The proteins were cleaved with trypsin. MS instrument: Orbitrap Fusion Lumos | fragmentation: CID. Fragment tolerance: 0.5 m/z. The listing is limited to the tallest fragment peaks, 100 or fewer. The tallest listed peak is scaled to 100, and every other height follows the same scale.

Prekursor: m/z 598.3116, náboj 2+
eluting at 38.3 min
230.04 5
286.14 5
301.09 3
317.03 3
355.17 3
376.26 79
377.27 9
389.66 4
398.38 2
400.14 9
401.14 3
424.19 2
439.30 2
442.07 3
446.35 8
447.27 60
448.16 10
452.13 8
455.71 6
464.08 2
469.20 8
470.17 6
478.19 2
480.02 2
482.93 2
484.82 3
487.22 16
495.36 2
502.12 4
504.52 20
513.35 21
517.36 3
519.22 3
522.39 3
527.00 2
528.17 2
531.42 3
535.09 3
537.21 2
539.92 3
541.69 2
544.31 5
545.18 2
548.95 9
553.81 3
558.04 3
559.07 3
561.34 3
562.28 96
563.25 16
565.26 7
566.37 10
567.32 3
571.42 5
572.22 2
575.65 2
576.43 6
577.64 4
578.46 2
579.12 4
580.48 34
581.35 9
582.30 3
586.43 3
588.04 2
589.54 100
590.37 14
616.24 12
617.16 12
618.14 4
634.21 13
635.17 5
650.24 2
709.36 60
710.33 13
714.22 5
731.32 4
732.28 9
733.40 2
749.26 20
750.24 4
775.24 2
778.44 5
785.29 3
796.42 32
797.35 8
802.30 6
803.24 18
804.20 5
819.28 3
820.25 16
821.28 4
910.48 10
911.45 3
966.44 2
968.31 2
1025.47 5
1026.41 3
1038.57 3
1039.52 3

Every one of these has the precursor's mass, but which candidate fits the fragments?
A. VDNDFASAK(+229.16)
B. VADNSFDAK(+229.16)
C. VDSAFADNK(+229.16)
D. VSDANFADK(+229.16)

Chosen: B (VADNSFDAK(+229.16)). Ion matches (b and y): 5 for A, 18 for B, 4 for C and 9 for D.

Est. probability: 99%
Assigned peaks: b3 = 286.14, y1 = 376.26, y1 isotope = 377.27, b4 = 400.14, b4 isotope = 401.14, y2 = 447.27, y2 isotope = 448.16, b5-H2O = 469.20, b5 = 487.22, y7(2+) = 513.35, y3-H2O = 544.31, y8(2+) = 548.95, y3 = 562.28, y3 isotope = 563.25, parent-H2O(2+) = 589.54, b6-H2O = 616.24, b6 = 634.21, b6 isotope = 635.17, y4 = 709.36, y4 isotope = 710.33, b7-H2O = 731.32, b7-NH3 = 732.28, b7-NH3 isotope = 733.40, b7 = 749.26, b7 isotope = 750.24, y5-H2O = 778.44, y5 = 796.42, y5 isotope = 797.35, b8-H2O = 802.30, b8-NH3 = 803.24, b8-NH3 isotope = 804.20, b8 = 820.25, b8 isotope = 821.28, y6 = 910.48, y6 isotope = 911.45, y7 = 1025.47, y7 isotope = 1026.41